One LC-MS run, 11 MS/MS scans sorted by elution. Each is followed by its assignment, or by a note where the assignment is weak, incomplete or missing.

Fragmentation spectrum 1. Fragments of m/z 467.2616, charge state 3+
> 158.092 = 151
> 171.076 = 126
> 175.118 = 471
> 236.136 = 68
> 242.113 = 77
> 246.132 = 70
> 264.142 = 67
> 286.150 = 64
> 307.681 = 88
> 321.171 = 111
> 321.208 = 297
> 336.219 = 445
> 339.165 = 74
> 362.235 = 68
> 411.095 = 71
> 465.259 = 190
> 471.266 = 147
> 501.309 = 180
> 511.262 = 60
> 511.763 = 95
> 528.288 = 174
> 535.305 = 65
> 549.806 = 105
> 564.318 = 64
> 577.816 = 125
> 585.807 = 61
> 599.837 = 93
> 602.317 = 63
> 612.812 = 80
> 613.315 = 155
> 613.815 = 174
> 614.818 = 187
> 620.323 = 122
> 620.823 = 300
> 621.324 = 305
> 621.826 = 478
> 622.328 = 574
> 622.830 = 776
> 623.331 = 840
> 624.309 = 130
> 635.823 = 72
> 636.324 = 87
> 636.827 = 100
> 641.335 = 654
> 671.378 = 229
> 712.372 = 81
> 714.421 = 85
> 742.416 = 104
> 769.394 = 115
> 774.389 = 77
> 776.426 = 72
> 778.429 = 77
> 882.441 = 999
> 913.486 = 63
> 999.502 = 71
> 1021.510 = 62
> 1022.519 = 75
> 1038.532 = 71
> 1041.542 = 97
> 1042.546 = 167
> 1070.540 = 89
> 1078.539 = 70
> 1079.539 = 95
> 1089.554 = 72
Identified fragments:
y1 175.118
y6 641.335
y6++ 321.171
y9 882.441
y10 1038.532
b1 362.235
y1-NH3 158.092
y2-NH3 286.150
y6-NH3 624.309
y10-NH3 1021.510
y10-NH3++ 511.262
b2-NH3 501.309
b5-NH3 742.416
internal SGP 242.113
internal SGPP 339.165
y10-NH3 iso1 1022.519
Sequences that fit:
1) (tmtpro)-GRSGPPPGSQR: 0.90

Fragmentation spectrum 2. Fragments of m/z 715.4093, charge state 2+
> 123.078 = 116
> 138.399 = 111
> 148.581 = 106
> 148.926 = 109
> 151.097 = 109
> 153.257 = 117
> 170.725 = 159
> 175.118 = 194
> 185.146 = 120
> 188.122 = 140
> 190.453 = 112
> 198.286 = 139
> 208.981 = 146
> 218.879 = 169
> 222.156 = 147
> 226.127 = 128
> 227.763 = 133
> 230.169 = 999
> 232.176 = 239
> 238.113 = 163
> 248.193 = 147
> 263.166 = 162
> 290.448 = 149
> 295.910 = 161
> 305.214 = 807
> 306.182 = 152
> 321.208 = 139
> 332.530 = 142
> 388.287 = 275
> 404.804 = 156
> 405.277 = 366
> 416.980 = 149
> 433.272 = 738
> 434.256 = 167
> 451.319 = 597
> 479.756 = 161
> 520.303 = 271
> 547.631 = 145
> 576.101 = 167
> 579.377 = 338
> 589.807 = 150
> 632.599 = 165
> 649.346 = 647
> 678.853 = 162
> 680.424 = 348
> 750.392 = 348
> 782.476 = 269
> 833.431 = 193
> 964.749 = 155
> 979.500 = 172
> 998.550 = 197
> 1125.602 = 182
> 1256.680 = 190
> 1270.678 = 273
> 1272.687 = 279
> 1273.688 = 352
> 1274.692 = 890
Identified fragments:
y1 451.319
y2 579.377
y3 680.424
b1 433.272
b2 520.303
b3 649.346
b4 750.392
b6 979.500
b5-H2O 833.431
a1 405.277
intact tag 305.214
Sequences that fit:
1) (tmtpro)-QSETTQK(tmtpro): 0.99

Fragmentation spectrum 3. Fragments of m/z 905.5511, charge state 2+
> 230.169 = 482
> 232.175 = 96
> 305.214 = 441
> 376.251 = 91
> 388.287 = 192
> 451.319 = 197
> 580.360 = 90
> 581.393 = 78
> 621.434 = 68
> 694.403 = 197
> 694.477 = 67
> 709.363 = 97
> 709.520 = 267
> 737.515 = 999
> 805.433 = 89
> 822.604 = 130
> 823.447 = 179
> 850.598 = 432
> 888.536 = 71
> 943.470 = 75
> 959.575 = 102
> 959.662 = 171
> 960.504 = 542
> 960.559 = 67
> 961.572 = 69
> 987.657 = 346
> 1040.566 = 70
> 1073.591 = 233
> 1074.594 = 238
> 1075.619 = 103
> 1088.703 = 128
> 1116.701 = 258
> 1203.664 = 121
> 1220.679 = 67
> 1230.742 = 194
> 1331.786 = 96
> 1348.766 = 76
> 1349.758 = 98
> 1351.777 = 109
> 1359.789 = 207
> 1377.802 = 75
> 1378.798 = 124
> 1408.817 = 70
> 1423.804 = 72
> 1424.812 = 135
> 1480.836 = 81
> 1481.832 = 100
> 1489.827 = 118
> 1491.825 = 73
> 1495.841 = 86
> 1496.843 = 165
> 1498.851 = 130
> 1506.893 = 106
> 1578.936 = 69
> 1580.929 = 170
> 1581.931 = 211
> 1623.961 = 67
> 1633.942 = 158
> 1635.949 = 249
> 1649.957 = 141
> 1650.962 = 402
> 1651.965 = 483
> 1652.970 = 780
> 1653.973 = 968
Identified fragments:
y1 451.319
y2 580.360
y3 694.403
y4 823.447
y5 960.504
y6 1073.591
b1 737.515
b2 850.598
b3 987.657
b4 1116.701
b5 1230.742
b6 1359.789
y4-H2O 805.433
y5-NH3 943.470
a1 709.520
a2 822.604
a3 959.662
a4 1088.703
a6 1331.786
intact tag 305.214
y6 iso1 1074.594
Sequences that fit:
1) (tmtpro)-K(tmtpro)IHENEK(tmtpro): 0.99

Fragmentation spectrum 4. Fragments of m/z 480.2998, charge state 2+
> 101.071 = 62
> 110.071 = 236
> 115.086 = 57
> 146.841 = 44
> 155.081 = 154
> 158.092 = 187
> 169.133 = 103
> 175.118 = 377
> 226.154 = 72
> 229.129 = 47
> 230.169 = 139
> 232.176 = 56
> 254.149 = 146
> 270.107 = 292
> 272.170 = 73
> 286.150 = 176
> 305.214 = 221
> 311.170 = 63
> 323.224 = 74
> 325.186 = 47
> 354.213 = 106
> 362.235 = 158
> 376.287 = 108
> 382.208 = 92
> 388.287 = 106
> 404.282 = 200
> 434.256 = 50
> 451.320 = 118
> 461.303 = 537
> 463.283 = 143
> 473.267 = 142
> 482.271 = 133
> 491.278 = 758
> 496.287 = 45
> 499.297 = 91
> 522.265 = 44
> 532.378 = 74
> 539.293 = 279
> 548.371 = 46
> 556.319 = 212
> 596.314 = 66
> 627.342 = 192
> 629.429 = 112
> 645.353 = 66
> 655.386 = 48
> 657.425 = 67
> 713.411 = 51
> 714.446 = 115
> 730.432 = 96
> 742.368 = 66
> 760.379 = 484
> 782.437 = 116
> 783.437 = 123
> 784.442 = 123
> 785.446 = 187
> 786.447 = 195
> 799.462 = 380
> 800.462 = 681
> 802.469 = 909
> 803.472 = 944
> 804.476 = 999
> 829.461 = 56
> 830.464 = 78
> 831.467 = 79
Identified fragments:
y1 175.118
y5 499.297
y6 556.319
b1 404.282
b2 461.303
b4 657.425
b5 714.446
y1-NH3 158.092
y2-NH3 229.129
y3-NH3 286.150
y5-NH3 482.271
y6-NH3 539.293
a1 376.287
a4 629.429
internal GPV 254.149
internal GPVG 311.170
internal PVGA 325.186
intact tag 305.214
Sequences that fit:
1) (tmtpro)-VGPVGAR: 0.98

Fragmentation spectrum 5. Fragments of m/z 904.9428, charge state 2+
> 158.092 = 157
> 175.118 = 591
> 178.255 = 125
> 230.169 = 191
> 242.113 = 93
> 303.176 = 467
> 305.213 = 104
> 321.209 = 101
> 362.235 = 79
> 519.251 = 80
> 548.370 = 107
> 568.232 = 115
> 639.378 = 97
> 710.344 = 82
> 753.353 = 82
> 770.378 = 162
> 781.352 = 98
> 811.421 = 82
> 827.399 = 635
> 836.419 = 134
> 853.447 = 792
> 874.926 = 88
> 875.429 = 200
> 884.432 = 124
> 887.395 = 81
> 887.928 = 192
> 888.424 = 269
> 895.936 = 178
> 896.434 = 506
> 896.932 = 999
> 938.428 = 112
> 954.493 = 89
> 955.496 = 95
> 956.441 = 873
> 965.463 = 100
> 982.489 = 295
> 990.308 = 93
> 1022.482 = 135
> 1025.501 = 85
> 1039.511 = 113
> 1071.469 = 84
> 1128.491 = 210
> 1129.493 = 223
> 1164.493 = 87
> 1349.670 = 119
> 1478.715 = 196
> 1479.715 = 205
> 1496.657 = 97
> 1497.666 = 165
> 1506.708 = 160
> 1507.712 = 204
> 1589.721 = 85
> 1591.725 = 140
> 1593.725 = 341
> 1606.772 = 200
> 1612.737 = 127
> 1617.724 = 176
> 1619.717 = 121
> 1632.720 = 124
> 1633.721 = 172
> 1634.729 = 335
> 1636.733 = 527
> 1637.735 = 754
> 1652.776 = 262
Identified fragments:
y1 175.118
y3 303.176
y5 519.251
y8 770.378
y9 827.399
y10 956.441
y11 1071.469
y12 1128.491
b1 362.235
b5 853.447
b6 982.489
b7 1039.511
b12 1506.708
y1-NH3 158.092
y8-NH3 753.353
y10-H2O 938.428
b5-NH3 836.419
b6-NH3 965.463
b7-NH3 1022.482
a6 954.493
a12 1478.715
precursor-H2O++ 895.936
precursor-NH3++ 896.434
internal PGS 242.113
intact tag 305.213
precursor-NH3++ iso1 896.932
a6 iso1 955.496
y12 iso1 1129.493
a12 iso1 1479.715
b12 iso1 1507.712
Sequences that fit:
1) (tmtpro)-GYRGDEGPPGSEGAR: 0.99

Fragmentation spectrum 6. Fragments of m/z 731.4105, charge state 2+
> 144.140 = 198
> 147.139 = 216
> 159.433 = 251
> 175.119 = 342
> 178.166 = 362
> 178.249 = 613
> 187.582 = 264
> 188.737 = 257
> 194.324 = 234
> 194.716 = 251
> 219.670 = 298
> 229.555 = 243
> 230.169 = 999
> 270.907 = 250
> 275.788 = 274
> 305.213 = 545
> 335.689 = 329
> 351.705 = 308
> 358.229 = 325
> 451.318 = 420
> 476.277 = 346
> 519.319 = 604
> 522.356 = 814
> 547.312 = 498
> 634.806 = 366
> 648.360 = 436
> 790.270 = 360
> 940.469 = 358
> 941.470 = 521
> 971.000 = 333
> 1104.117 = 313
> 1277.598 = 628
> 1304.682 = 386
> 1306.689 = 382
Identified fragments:
y1 451.318
y2 522.356
b2 476.277
b3 547.312
b4 648.360
b6 940.469
a3 519.319
intact tag 305.213
Sequences that fit:
1) (tmtpro)-NGATYEAK(tmtpro): 0.80

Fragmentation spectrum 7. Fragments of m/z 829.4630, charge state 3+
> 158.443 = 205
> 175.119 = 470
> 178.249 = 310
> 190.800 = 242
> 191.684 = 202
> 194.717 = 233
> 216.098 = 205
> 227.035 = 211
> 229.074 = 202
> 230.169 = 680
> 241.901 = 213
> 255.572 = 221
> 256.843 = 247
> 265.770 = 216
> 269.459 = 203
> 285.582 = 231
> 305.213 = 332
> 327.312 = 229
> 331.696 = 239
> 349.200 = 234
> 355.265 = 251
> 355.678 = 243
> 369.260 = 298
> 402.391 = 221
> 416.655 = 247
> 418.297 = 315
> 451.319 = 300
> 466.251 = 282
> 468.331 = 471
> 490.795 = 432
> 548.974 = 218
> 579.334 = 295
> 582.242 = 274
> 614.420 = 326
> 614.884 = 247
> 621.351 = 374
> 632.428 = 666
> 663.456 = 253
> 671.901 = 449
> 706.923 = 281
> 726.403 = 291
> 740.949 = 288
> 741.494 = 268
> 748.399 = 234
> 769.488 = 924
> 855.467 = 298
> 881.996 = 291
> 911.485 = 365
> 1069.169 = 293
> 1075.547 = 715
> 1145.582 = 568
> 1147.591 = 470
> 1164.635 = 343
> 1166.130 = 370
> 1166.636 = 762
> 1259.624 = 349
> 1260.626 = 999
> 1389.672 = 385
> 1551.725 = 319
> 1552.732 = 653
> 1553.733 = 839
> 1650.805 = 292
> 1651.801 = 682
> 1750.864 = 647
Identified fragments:
y1 175.119
y4 466.251
y5 579.334
y6 726.403
y8 911.485
y10 1145.582
y11 1259.624
y13 1551.725
y14 1650.805
b1++ 369.260
b3++ 468.331
b7++ 706.923
intact tag 305.213
Sequences that fit:
1) (tmtpro)-K(tmtpro)VVYENAYGQFIGPHR: 0.99

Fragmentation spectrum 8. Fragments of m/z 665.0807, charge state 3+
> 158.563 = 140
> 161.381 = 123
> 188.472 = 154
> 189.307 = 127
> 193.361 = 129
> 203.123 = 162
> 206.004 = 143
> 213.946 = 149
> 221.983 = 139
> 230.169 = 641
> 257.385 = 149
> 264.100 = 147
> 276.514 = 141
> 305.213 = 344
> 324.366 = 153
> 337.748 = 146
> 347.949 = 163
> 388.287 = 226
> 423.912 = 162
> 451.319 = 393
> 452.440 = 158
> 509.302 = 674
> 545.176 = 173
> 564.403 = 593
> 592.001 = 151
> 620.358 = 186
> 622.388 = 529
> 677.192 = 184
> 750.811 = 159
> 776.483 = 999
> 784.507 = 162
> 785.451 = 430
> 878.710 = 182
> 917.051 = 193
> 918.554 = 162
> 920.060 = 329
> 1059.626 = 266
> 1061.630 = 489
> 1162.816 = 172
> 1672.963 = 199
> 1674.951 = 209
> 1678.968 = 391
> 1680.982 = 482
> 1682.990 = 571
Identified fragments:
y1 451.319
y2 564.403
y4 776.483
b2 509.302
b3 622.388
b4 785.451
intact tag 305.213
Sequences that fit:
1) (tmtpro)-GFIYK(tmtpro)PDLK(tmtpro): 0.95

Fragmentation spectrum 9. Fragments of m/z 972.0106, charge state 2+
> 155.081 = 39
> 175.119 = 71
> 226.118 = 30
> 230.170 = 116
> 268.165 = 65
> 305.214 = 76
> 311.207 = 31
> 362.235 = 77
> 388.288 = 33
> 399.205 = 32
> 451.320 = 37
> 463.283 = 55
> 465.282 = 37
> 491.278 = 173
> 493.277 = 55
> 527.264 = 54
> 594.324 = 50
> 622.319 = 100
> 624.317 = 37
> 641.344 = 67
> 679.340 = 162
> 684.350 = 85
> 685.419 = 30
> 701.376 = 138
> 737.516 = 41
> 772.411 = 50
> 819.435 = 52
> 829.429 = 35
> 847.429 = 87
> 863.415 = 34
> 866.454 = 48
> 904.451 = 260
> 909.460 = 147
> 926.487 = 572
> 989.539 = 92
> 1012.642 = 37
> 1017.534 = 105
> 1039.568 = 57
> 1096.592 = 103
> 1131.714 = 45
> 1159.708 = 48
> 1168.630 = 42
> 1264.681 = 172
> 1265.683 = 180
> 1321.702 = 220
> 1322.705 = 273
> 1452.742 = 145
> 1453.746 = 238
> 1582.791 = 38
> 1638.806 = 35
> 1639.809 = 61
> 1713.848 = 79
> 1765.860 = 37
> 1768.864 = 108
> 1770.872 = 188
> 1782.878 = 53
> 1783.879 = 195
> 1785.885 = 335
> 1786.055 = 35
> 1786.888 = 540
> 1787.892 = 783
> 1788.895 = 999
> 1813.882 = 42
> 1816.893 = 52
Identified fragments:
y1 175.119
y7 701.376
y8 772.411
y9 829.429
y10 926.487
y11 1039.568
y12 1096.592
y14 1264.681
y15 1321.702
y16 1452.742
b1 362.235
b2 491.278
b3 622.319
b4 679.340
b6 847.429
b7 904.451
b8 1017.534
y7-NH3 684.350
y10-NH3 909.460
a2 463.283
a3 594.324
a6 819.435
a8 989.539
internal GPA 226.118
internal GIP 268.165
internal PGLM 399.205
internal PAGIPG 493.277
internal PGLMGA 527.264
intact tag 305.214
y14 iso1 1265.683
y15 iso1 1322.705
y16 iso1 1453.746
Sequences that fit:
1) (tmtpro)-GEMGPAGIPGAPGLMGAR: 0.99

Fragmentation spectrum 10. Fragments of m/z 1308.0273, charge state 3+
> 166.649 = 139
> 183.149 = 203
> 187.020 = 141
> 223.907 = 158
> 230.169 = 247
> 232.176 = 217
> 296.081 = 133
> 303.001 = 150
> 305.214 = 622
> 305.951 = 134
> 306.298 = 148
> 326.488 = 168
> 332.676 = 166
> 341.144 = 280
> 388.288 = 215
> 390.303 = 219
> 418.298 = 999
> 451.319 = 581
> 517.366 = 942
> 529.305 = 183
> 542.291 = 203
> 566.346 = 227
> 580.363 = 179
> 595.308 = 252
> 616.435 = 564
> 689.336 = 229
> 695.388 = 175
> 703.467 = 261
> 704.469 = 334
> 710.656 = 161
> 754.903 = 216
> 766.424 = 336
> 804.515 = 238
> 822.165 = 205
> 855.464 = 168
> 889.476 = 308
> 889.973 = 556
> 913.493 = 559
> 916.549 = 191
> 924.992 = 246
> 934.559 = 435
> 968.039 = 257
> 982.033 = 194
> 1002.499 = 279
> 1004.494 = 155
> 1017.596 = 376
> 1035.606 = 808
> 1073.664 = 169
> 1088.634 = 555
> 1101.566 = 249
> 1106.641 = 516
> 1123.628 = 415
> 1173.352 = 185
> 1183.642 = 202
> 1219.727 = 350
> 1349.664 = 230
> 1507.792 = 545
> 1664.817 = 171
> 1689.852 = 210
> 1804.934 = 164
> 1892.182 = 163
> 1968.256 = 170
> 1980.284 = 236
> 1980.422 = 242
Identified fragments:
y1 451.319
y2 566.346
y3 695.388
y4 766.424
y5 913.493
y11 1507.792
b2 529.305
b3 689.336
b6 1002.499
b7 1101.566
b10++ 889.476
b11++ 924.992
internal PEN 341.144
internal PPLTAD 595.308
intact tag 305.214
b10++ iso1 889.973
Sequences that fit:
1) (tmtpro)-SHC(cam)IAEVEK(tmtpro)DAIPENLPPLTADFAEDK(tmtpro): 0.90

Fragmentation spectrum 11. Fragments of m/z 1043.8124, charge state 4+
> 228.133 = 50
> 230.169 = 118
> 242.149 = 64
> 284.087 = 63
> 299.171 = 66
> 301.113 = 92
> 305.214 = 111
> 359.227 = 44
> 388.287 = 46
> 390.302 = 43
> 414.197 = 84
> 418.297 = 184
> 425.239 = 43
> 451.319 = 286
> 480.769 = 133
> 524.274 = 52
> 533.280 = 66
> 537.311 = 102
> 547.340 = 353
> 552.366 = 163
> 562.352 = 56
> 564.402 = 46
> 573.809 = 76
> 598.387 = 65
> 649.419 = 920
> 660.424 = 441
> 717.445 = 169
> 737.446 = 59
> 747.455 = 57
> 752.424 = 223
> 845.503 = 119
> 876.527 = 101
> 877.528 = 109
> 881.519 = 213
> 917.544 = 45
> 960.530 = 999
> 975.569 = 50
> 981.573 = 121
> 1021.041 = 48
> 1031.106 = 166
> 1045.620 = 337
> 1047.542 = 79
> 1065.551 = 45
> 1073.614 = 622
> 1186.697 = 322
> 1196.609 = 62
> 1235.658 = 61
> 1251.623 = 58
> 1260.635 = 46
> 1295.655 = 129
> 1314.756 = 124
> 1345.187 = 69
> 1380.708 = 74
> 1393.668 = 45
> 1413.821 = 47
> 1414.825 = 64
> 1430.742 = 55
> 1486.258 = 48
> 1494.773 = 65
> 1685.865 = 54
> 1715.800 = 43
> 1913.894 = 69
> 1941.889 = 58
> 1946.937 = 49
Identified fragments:
y1 451.319
y2 552.366
y3 649.419
y14++ 1021.041
b1 418.297
b2 547.340
b3 660.424
b4 717.445
b5 845.503
b6 960.530
b7 1073.614
b8 1186.697
b9 1314.756
b10 1413.821
a1 390.302
a7 1045.620
internal QV 228.133
internal IQ 242.149
internal IGQ 299.171
internal GQD 301.113
internal IGQD 414.197
intact tag 305.214
b10 iso1 1414.825
Sequences that fit:
1) (tmtpro)-LEIGQDLIQVAVAQYADTVRPEFYFNTHPTK(tmtpro): 0.90

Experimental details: This one is from Homo sapiens. Conditioned medium (secretome) of IMR-90 fibroblasts; trypsin digestion, TMT labelling, pooling and fractionation; LC-MS/MS on an Orbitrap Fusion Lumos. The protease used was trypsin.